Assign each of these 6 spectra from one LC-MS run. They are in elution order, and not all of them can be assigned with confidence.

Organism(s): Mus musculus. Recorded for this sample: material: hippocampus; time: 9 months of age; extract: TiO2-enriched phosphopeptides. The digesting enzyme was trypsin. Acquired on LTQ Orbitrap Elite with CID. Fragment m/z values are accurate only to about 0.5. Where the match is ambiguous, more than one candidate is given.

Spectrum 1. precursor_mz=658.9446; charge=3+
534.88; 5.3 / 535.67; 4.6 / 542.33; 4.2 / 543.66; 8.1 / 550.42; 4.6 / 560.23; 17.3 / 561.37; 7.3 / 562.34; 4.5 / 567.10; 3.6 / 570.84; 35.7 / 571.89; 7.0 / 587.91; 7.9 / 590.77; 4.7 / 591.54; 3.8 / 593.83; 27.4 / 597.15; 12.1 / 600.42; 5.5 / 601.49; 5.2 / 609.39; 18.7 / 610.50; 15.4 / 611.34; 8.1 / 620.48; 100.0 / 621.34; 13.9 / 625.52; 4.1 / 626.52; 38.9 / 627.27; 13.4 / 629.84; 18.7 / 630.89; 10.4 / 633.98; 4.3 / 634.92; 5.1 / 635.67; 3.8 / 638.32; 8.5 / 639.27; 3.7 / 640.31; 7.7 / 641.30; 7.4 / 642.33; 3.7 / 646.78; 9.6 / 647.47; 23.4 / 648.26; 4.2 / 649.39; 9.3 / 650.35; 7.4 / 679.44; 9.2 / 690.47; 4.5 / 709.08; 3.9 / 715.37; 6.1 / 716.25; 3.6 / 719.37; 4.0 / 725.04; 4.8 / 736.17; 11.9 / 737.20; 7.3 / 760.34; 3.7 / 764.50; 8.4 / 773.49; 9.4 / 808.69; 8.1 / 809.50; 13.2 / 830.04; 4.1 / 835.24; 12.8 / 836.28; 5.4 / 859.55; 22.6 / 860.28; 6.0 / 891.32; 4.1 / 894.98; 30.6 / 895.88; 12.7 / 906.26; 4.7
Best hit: GEATAERPGEAAVASS[Phospho]PS[Phospho]K
Reliability: tentative, 45%
Runners-up: GEATAERPGEAAVAS[Phospho]S[Phospho]PSK [tentative, 45%]; GEATAERPGEAAVAS[Phospho]SPS[Phospho]K [doubtful, 10%]
The site of the modification is ambiguous.
What each peak is (best match):
534.88; 5.3 <unknown> / 535.67; 4.6 <unknown> / 542.33; 4.2 <unknown> / 543.66; 8.1 <unknown> / 550.42; 4.6 <unknown> / 560.23; 17.3 <unknown> / 561.37; 7.3 <unknown> / 562.34; 4.5 <unknown> / 567.10; 3.6 <unknown> / 570.84; 35.7 <b12^2> / 571.89; 7.0 <unknown> / 587.91; 7.9 <unknown> / 590.77; 4.7 <unknown> / 591.54; 3.8 <unknown> / 593.83; 27.4 <unknown> / 597.15; 12.1 <unknown> / 600.42; 5.5 <unknown> / 601.49; 5.2 <unknown> / 609.39; 18.7 <unknown> / 610.50; 15.4 <unknown> / 611.34; 8.1 <unknown> / 620.48; 100.0 <b13^2> / 621.34; 13.9 <unknown> / 625.52; 4.1 <unknown> / 626.52; 38.9 <parent-H3PO4^3> / 627.27; 13.4 <unknown> / 629.84; 18.7 <unknown> / 630.89; 10.4 <unknown> / 633.98; 4.3 <unknown> / 634.92; 5.1 <unknown> / 635.67; 3.8 <unknown> / 638.32; 8.5 <y6-H3PO4> / 639.27; 3.7 <y6-H3PO4 M+1> / 640.31; 7.7 <unknown> / 641.30; 7.4 <unknown> / 642.33; 3.7 <unknown> / 646.78; 9.6 <unknown> / 647.47; 23.4 <unknown> / 648.26; 4.2 <unknown> / 649.39; 9.3 <unknown> / 650.35; 7.4 <unknown> / 679.44; 9.2 <unknown> / 690.47; 4.5 <unknown> / 709.08; 3.9 <unknown> / 715.37; 6.1 <b7> / 716.25; 3.6 <b7 M+1> / 719.37; 4.0 <unknown> / 725.04; 4.8 <unknown> / 736.17; 11.9 <y6> / 737.20; 7.3 <unknown> / 760.34; 3.7 <unknown> / 764.50; 8.4 <unknown> / 773.49; 9.4 <y14^2> / 808.69; 8.1 <unknown> / 809.50; 13.2 <unknown> / 830.04; 4.1 <unknown> / 835.24; 12.8 <y7> / 836.28; 5.4 <y7 M+1> / 859.55; 22.6 <y16^2> / 860.28; 6.0 <unknown> / 891.32; 4.1 <unknown> / 894.98; 30.6 <y17^2> / 895.88; 12.7 <unknown> / 906.26; 4.7 <unknown>

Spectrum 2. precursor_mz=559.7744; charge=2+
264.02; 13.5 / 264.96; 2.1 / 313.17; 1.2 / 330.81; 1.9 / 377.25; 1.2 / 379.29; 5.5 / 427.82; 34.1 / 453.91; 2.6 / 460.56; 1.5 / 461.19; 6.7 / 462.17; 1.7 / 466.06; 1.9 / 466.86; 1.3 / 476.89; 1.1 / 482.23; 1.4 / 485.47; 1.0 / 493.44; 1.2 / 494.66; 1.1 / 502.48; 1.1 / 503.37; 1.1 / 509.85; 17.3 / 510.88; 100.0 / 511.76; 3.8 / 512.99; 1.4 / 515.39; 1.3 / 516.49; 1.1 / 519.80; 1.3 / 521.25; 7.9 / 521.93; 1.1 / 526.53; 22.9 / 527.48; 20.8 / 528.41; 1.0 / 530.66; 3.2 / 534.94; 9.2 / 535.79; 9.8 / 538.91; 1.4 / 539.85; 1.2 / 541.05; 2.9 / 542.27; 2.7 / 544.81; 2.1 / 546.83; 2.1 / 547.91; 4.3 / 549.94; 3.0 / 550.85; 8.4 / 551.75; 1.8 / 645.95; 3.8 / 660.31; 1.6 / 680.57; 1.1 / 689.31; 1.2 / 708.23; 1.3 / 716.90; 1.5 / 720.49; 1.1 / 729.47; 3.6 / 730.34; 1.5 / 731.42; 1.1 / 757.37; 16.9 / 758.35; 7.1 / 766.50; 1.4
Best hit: S[Phospho]PPPPPPPPR
Reliability: doubtful, 30%
What each peak is:
264.02; 13.5 <b3-H3PO4> / 264.96; 2.1 <unknown> / 313.17; 1.2 <unknown> / 330.81; 1.9 <unknown> / 377.25; 1.2 <unknown> / 379.29; 5.5 <y7^2> / 427.82; 34.1 <y8^2> / 453.91; 2.6 <unknown> / 460.56; 1.5 <unknown> / 461.19; 6.7 <unknown> / 462.17; 1.7 <unknown> / 466.06; 1.9 <unknown> / 466.86; 1.3 <unknown> / 476.89; 1.1 <unknown> / 482.23; 1.4 <unknown> / 485.47; 1.0 <unknown> / 493.44; 1.2 <unknown> / 494.66; 1.1 <unknown> / 502.48; 1.1 <unknown> / 503.37; 1.1 <unknown> / 509.85; 17.3 <unknown> / 510.88; 100.0 <parent-H3PO4^2> / 511.76; 3.8 <unknown> / 512.99; 1.4 <unknown> / 515.39; 1.3 <unknown> / 516.49; 1.1 <unknown> / 519.80; 1.3 <unknown> / 521.25; 7.9 <unknown> / 521.93; 1.1 <unknown> / 526.53; 22.9 <unknown> / 527.48; 20.8 <unknown> / 528.41; 1.0 <unknown> / 530.66; 3.2 <unknown> / 534.94; 9.2 <unknown> / 535.79; 9.8 <unknown> / 538.91; 1.4 <unknown> / 539.85; 1.2 <unknown> / 541.05; 2.9 <unknown> / 542.27; 2.7 <unknown> / 544.81; 2.1 <unknown> / 546.83; 2.1 <unknown> / 547.91; 4.3 <unknown> / 549.94; 3.0 <unknown> / 550.85; 8.4 <parent-H2O^2> / 551.75; 1.8 <unknown> / 645.95; 3.8 <unknown> / 660.31; 1.6 <unknown> / 680.57; 1.1 <unknown> / 689.31; 1.2 <unknown> / 708.23; 1.3 <unknown> / 716.90; 1.5 <unknown> / 720.49; 1.1 <unknown> / 729.47; 3.6 <unknown> / 730.34; 1.5 <unknown> / 731.42; 1.1 <unknown> / 757.37; 16.9 <y7> / 758.35; 7.1 <y7 M+1> / 766.50; 1.4 <unknown>

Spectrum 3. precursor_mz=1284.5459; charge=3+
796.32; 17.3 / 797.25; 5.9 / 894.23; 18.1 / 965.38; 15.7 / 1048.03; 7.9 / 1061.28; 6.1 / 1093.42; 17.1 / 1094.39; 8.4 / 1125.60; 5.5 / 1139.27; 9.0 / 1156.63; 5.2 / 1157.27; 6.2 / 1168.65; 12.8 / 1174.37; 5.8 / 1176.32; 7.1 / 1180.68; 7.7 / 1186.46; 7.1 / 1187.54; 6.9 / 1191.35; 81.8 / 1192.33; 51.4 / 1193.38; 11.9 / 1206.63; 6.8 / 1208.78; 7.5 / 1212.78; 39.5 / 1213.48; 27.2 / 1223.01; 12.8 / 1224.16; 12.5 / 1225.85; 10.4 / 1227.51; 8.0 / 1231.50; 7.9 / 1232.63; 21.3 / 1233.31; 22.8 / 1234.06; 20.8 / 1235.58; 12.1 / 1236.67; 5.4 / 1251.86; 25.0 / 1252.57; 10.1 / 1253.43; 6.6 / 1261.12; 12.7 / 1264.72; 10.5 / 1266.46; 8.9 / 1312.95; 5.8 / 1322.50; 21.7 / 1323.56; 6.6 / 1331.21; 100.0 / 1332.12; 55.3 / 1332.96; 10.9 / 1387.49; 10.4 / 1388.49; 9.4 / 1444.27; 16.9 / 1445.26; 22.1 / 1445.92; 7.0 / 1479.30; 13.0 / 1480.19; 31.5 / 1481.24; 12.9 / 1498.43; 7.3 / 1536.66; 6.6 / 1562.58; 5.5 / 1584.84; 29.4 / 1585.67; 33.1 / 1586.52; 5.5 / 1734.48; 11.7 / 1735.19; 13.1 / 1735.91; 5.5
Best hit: TDPAPMAPPPRGEEEEEEEEDEPVPEAPS[Phospho]PTQER
Reliability: leaning, 80%
Runners-up: TDPAPMAPPPRGEEEEEEEEDEPVPEAPSPT[Phospho]QER [doubtful, 5%]
The site of the modification is ambiguous.
What each peak is (best match):
796.32; 17.3 <y7-H3PO4> / 797.25; 5.9 <unknown> / 894.23; 18.1 <y7> / 965.38; 15.7 <y8> / 1048.03; 7.9 <unknown> / 1061.28; 6.1 <unknown> / 1093.42; 17.1 <y10-H3PO4> / 1094.39; 8.4 <unknown> / 1125.60; 5.5 <unknown> / 1139.27; 9.0 <y19^2> / 1156.63; 5.2 <y30^3> / 1157.27; 6.2 <unknown> / 1168.65; 12.8 <b21^2> / 1174.37; 5.8 <unknown> / 1176.32; 7.1 <unknown> / 1180.68; 7.7 <unknown> / 1186.46; 7.1 <unknown> / 1187.54; 6.9 <unknown> / 1191.35; 81.8 <y10> / 1192.33; 51.4 <y10 M+1> / 1193.38; 11.9 <unknown> / 1206.63; 6.8 <unknown> / 1208.78; 7.5 <unknown> / 1212.78; 39.5 <y32^3> / 1213.48; 27.2 <unknown> / 1223.01; 12.8 <unknown> / 1224.16; 12.5 <unknown> / 1225.85; 10.4 <unknown> / 1227.51; 8.0 <unknown> / 1231.50; 7.9 <unknown> / 1232.63; 21.3 <unknown> / 1233.31; 22.8 <b22^2> / 1234.06; 20.8 <unknown> / 1235.58; 12.1 <unknown> / 1236.67; 5.4 <unknown> / 1251.86; 25.0 <parent-H3PO4^3> / 1252.57; 10.1 <unknown> / 1253.43; 6.6 <unknown> / 1261.12; 12.7 <unknown> / 1264.72; 10.5 <unknown> / 1266.46; 8.9 <unknown> / 1312.95; 5.8 <unknown> / 1322.50; 21.7 <unknown> / 1323.56; 6.6 <unknown> / 1331.21; 100.0 <b24^2> / 1332.12; 55.3 <unknown> / 1332.96; 10.9 <unknown> / 1387.49; 10.4 <y12> / 1388.49; 9.4 <y12 M+1> / 1444.27; 16.9 <b26^2> / 1445.26; 22.1 <unknown> / 1445.92; 7.0 <unknown> / 1479.30; 13.0 <unknown> / 1480.19; 31.5 <unknown> / 1481.24; 12.9 <unknown> / 1498.43; 7.3 <y13-H2O> / 1536.66; 6.6 <unknown> / 1562.58; 5.5 <b29-H3PO4^2> / 1584.84; 29.4 <y27^2> / 1585.67; 33.1 <unknown> / 1586.52; 5.5 <unknown> / 1734.48; 11.7 <y30^2> / 1735.19; 13.1 <unknown> / 1735.91; 5.5 <unknown>

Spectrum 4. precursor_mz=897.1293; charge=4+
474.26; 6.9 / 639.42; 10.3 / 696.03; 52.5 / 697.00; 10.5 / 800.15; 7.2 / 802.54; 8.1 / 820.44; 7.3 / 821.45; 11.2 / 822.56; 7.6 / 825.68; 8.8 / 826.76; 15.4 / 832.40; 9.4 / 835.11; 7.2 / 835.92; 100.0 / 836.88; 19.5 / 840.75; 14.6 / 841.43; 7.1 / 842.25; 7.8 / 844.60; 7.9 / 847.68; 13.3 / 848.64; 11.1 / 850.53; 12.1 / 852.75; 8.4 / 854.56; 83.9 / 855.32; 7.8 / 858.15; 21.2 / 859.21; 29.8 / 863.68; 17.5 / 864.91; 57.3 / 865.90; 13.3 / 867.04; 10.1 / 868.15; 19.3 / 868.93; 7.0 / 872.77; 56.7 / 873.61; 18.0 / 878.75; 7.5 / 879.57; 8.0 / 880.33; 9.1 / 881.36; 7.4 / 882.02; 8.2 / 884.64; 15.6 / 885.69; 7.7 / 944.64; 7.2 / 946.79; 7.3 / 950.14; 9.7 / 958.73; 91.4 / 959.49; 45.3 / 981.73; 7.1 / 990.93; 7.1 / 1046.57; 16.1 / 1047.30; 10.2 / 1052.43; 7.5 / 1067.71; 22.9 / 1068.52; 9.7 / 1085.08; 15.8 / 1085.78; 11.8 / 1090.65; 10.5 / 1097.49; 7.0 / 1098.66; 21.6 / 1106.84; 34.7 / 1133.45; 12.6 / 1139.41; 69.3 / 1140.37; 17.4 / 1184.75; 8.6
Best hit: M[Oxidation]LPHAPGVQMQAIPEDAIPEES[Phospho]GDEDEEDPDK
Reliability: doubtful, 30%
Runners-up: MLPHAPGVQM[Oxidation]QAIPEDAIPEES[Phospho]GDEDEEDPDK [doubtful, 25%]
The site of the modification is ambiguous.
What each peak is (best match):
474.26; 6.9 <y4> / 639.42; 10.3 <b12^2> / 696.03; 52.5 <b13^2> / 697.00; 10.5 <unknown> / 800.15; 7.2 <unknown> / 802.54; 8.1 <unknown> / 820.44; 7.3 <unknown> / 821.45; 11.2 <unknown> / 822.56; 7.6 <unknown> / 825.68; 8.8 <unknown> / 826.76; 15.4 <unknown> / 832.40; 9.4 <unknown> / 835.11; 7.2 <unknown> / 835.92; 100.0 <y14^2> / 836.88; 19.5 <unknown> / 840.75; 14.6 <unknown> / 841.43; 7.1 <unknown> / 842.25; 7.8 <unknown> / 844.60; 7.9 <unknown> / 847.68; 13.3 <unknown> / 848.64; 11.1 <unknown> / 850.53; 12.1 <unknown> / 852.75; 8.4 <unknown> / 854.56; 83.9 <unknown> / 855.32; 7.8 <unknown> / 858.15; 21.2 <unknown> / 859.21; 29.8 <unknown> / 863.68; 17.5 <unknown> / 864.91; 57.3 <unknown> / 865.90; 13.3 <unknown> / 867.04; 10.1 <unknown> / 868.15; 19.3 <unknown> / 868.93; 7.0 <unknown> / 872.77; 56.7 <parent-H3PO4^4> / 873.61; 18.0 <unknown> / 878.75; 7.5 <unknown> / 879.57; 8.0 <unknown> / 880.33; 9.1 <unknown> / 881.36; 7.4 <unknown> / 882.02; 8.2 <unknown> / 884.64; 15.6 <unknown> / 885.69; 7.7 <unknown> / 944.64; 7.2 <unknown> / 946.79; 7.3 <unknown> / 950.14; 9.7 <unknown> / 958.73; 91.4 <b18^2> / 959.49; 45.3 <unknown> / 981.73; 7.1 <unknown> / 990.93; 7.1 <unknown> / 1046.57; 16.1 <unknown> / 1047.30; 10.2 <unknown> / 1052.43; 7.5 <unknown> / 1067.71; 22.9 <unknown> / 1068.52; 9.7 <unknown> / 1085.08; 15.8 <unknown> / 1085.78; 11.8 <unknown> / 1090.65; 10.5 <unknown> / 1097.49; 7.0 <unknown> / 1098.66; 21.6 <y19^2> / 1106.84; 34.7 <unknown> / 1133.45; 12.6 <unknown> / 1139.41; 69.3 <unknown> / 1140.37; 17.4 <unknown> / 1184.75; 8.6 <unknown>

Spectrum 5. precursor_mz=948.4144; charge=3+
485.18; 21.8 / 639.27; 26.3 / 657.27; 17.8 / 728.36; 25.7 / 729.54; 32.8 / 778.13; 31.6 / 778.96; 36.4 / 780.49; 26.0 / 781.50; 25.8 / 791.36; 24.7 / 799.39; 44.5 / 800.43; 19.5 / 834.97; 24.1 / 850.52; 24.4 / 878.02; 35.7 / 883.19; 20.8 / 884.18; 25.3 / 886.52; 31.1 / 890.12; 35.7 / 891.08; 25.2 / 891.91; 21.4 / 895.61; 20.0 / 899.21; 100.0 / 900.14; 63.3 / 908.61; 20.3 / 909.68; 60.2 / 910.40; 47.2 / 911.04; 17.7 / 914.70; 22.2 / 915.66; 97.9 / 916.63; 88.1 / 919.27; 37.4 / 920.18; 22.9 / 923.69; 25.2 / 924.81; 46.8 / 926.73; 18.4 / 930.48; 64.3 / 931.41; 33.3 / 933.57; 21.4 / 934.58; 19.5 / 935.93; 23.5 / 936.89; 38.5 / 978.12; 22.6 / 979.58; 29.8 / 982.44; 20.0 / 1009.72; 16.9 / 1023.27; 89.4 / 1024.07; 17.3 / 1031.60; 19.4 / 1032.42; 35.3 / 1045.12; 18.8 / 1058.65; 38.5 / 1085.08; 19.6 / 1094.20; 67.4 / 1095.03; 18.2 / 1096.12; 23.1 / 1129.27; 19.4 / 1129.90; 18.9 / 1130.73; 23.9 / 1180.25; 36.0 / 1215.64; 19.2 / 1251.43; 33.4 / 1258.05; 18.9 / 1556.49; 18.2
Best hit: [Acetyl]-AASAAATAAASAATAASAASGS[Phospho]PGSGEGSAGGEK
Reliability: leaning, 65%
Runners-up: [Acetyl]-AASAAATAAASAATAASAAS[Phospho]GSPGSGEGSAGGEK [doubtful, 15%]; [Acetyl]-AASAAATAAASAATAAS[Phospho]AASGSPGSGEGSAGGEK [doubtful, 5%]
The site of the modification is ambiguous.
What each peak is (best match):
485.18; 21.8 <b6> / 639.27; 26.3 <b8-H2O> / 657.27; 17.8 <b8> / 728.36; 25.7 <b9> / 729.54; 32.8 <unknown> / 778.13; 31.6 <unknown> / 778.96; 36.4 <unknown> / 780.49; 26.0 <unknown> / 781.50; 25.8 <unknown> / 791.36; 24.7 <y9> / 799.39; 44.5 <b10> / 800.43; 19.5 <b10 M+1> / 834.97; 24.1 <unknown> / 850.52; 24.4 <unknown> / 878.02; 35.7 <unknown> / 883.19; 20.8 <unknown> / 884.18; 25.3 <unknown> / 886.52; 31.1 <b11> / 890.12; 35.7 <unknown> / 891.08; 25.2 <unknown> / 891.91; 21.4 <unknown> / 895.61; 20.0 <unknown> / 899.21; 100.0 <unknown> / 900.14; 63.3 <unknown> / 908.61; 20.3 <y21^2> / 909.68; 60.2 <unknown> / 910.40; 47.2 <unknown> / 911.04; 17.7 <unknown> / 914.70; 22.2 <unknown> / 915.66; 97.9 <parent-H3PO4^3> / 916.63; 88.1 <unknown> / 919.27; 37.4 <unknown> / 920.18; 22.9 <unknown> / 923.69; 25.2 <unknown> / 924.81; 46.8 <unknown> / 926.73; 18.4 <unknown> / 930.48; 64.3 <y23-H3PO4^2> / 931.41; 33.3 <unknown> / 933.57; 21.4 <unknown> / 934.58; 19.5 <unknown> / 935.93; 23.5 <unknown> / 936.89; 38.5 <unknown> / 978.12; 22.6 <b25-H3PO4^2> / 979.58; 29.8 <y23^2> / 982.44; 20.0 <unknown> / 1009.72; 16.9 <y25-H3PO4^2> / 1023.27; 89.4 <y24^2> / 1024.07; 17.3 <unknown> / 1031.60; 19.4 <unknown> / 1032.42; 35.3 <y12> / 1045.12; 18.8 <y26-H3PO4^2> / 1058.65; 38.5 <y25^2> / 1085.08; 19.6 <y26-H2O^2> / 1094.20; 67.4 <y26^2> / 1095.03; 18.2 <unknown> / 1096.12; 23.1 <unknown> / 1129.27; 19.4 <unknown> / 1129.90; 18.9 <y27^2> / 1130.73; 23.9 <unknown> / 1180.25; 36.0 <y28^2> / 1215.64; 19.2 <y29^2> / 1251.43; 33.4 <y30^2> / 1258.05; 18.9 <unknown> / 1556.49; 18.2 <unknown>

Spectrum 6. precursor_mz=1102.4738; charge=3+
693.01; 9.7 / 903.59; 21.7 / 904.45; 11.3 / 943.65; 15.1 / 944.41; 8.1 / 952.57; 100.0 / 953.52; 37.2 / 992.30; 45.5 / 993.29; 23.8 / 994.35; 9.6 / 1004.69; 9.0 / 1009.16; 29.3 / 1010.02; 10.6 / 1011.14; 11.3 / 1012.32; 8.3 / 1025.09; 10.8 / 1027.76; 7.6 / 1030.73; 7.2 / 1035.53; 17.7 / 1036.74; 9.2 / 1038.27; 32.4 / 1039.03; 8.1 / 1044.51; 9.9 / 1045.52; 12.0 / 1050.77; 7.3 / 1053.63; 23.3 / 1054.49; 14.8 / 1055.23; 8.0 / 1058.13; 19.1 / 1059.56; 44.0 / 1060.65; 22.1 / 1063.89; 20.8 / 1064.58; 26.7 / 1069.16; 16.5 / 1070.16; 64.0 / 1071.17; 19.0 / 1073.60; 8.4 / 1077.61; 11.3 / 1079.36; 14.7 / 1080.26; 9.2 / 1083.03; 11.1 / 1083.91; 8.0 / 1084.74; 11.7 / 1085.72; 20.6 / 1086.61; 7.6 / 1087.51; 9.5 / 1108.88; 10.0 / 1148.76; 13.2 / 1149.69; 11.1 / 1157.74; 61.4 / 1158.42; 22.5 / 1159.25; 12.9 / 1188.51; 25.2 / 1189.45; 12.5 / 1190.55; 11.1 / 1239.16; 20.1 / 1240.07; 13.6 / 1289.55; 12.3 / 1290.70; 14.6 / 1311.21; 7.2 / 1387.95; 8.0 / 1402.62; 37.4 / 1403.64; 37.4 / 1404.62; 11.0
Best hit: HFTEQWYPVTLPTGSGGS[Phospho]GGMGSGGGGGSGGGSGGK
Reliability: doubtful, 25%
Runners-up: HFTEQWYPVTLPTGS[Phospho]GGSGGMGSGGGGGSGGGSGGK [doubtful, 20%]; HFTEQWYPVTLPTGSGGSGGMGS[Phospho]GGGGGSGGGSGGK [doubtful, 15%]; HFTEQWYPVTLPTGSGGSGGMGSGGGGGS[Phospho]GGGSGGK [doubtful, 15%]
The site of the modification is ambiguous.
What each peak is (best match):
693.01; 9.7 <unknown> / 903.59; 21.7 <unknown> / 904.45; 11.3 <unknown> / 943.65; 15.1 <unknown> / 944.41; 8.1 <unknown> / 952.57; 100.0 <y25^2> / 953.52; 37.2 <unknown> / 992.30; 45.5 <b7> / 993.29; 23.8 <b7 M+1> / 994.35; 9.6 <unknown> / 1004.69; 9.0 <unknown> / 1009.16; 29.3 <y26^2> / 1010.02; 10.6 <unknown> / 1011.14; 11.3 <unknown> / 1012.32; 8.3 <unknown> / 1025.09; 10.8 <unknown> / 1027.76; 7.6 <unknown> / 1030.73; 7.2 <unknown> / 1035.53; 17.7 <y15> / 1036.74; 9.2 <unknown> / 1038.27; 32.4 <unknown> / 1039.03; 8.1 <unknown> / 1044.51; 9.9 <unknown> / 1045.52; 12.0 <unknown> / 1050.77; 7.3 <unknown> / 1053.63; 23.3 <unknown> / 1054.49; 14.8 <unknown> / 1055.23; 8.0 <unknown> / 1058.13; 19.1 <unknown> / 1059.56; 44.0 <y27^2> / 1060.65; 22.1 <unknown> / 1063.89; 20.8 <unknown> / 1064.58; 26.7 <unknown> / 1069.16; 16.5 <unknown> / 1070.16; 64.0 <parent-H3PO4^3> / 1071.17; 19.0 <unknown> / 1073.60; 8.4 <unknown> / 1077.61; 11.3 <unknown> / 1079.36; 14.7 <unknown> / 1080.26; 9.2 <unknown> / 1083.03; 11.1 <unknown> / 1083.91; 8.0 <unknown> / 1084.74; 11.7 <unknown> / 1085.72; 20.6 <unknown> / 1086.61; 7.6 <unknown> / 1087.51; 9.5 <unknown> / 1108.88; 10.0 <unknown> / 1148.76; 13.2 <unknown> / 1149.69; 11.1 <unknown> / 1157.74; 61.4 <y29^2> / 1158.42; 22.5 <unknown> / 1159.25; 12.9 <unknown> / 1188.51; 25.2 <b9> / 1189.45; 12.5 <b9 M+1> / 1190.55; 11.1 <unknown> / 1239.16; 20.1 <y30^2> / 1240.07; 13.6 <unknown> / 1289.55; 12.3 <b10> / 1290.70; 14.6 <unknown> / 1311.21; 7.2 <unknown> / 1387.95; 8.0 <unknown> / 1402.62; 37.4 <b11> / 1403.64; 37.4 <b11 M+1> / 1404.62; 11.0 <unknown>